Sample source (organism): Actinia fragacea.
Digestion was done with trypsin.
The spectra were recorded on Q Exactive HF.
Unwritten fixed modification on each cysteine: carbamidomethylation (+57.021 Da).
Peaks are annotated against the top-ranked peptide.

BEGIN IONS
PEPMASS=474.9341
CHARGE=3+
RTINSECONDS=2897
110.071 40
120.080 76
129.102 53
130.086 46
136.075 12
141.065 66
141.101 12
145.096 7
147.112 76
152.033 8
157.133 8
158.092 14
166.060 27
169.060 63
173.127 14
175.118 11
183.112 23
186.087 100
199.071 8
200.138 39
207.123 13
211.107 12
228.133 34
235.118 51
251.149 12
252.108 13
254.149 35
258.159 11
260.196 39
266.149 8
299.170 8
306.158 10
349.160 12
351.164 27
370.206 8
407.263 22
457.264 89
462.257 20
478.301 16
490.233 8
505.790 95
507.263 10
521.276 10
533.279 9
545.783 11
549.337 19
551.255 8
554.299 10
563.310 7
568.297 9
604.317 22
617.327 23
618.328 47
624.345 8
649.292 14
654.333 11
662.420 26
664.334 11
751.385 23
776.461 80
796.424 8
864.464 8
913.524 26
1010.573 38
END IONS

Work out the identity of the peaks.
[(147.112, "y1 +K"), (260.196, "y2 +L"), (407.263, "y3 +F"), (478.301, "y4 +A"), (549.337, "y5 +A"), (662.420, "y6 +L"), (776.461, "y7 +N"), (913.524, "y8 +H"), (457.264, "y8++"), (1010.573, "y9 +P"), (505.790, "y9++"), (186.087, "b2 +AN"), (299.170, "b3 +I"), (129.102, "y1-H2O"), (130.086, "y1-NH3"), (554.299, "y10-NH3++"), (169.060, "b2-NH3"), (158.092, "a2"), (200.138, "int NI-CO"), (207.123, "int PH-CO"), (228.133, "int NI"), (235.118, "int PH"), (252.108, "int HN"), (349.160, "int NPH"), (370.206, "int NLAA"), (533.279, "int PHNLA"), (604.317, "int PHNLAA"), (110.071, "H immonium"), (120.080, "F immonium")]

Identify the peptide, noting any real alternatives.
- ANINPHNLAAFLK, high

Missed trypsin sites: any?
No.

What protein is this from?
Uncharacterized protein ZK1073.1-like (LOC116302426, A0A6P8IKT5, Actinia tenebrosa), residues 207 to 219.

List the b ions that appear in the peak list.
b2 and b3.

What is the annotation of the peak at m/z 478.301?
The ion y4 gives the peak at m/z 478.301; it corresponds to the last 4 residues (AFLK), charge 1+.